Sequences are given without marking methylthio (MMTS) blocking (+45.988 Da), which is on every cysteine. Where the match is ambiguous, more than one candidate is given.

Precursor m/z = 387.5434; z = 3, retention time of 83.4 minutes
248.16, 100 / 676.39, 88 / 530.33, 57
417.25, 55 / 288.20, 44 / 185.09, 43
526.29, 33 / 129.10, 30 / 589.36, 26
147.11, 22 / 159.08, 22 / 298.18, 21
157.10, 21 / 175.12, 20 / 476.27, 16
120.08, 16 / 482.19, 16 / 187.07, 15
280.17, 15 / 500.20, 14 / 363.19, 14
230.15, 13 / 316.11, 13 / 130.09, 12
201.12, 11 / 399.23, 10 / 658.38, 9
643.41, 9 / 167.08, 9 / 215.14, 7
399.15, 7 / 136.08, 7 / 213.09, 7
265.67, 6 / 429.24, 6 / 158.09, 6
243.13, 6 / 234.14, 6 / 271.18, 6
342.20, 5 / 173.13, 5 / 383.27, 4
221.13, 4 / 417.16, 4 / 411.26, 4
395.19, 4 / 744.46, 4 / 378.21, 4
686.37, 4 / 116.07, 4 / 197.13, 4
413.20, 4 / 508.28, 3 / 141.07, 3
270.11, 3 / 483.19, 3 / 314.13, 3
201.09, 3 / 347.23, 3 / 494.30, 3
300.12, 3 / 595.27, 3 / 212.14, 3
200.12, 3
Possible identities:
#1 DAETTLLELR | 0.99
Modifications: none
Monoisotopic mass: 1159.6085 Da
Cleavages seen: 8 of 9
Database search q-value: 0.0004
Protein's organism: Rattus norvegicus
Ions assigned: 158.09 [y1-NH3] | 159.08 [a2] | 175.12 [y1] | 187.07 [b2] | 200.12 [y3-H2O²⁺] | 265.67 [y4²⁺] | 271.18 [y2-NH3] | 288.20 [y2] | 316.11 [b3] | 399.15 [b4-H2O] | 399.23 [y3-H2O] | 417.16 [b4] | 417.25 [y3] | 500.20 [b5-H2O] | 530.33 [y4] | 643.41 [y5] | 744.46 [y6]

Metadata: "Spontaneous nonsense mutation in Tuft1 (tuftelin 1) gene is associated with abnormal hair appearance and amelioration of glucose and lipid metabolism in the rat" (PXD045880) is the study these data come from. Material from Rattus norvegicus was analysed. Recorded for this sample: strain: BXH6 recombinant inbred; material: liver; genotype: wild type. The protease here was trypsin. Instrument = Orbitrap Exploris 480; fragmentation = HCD.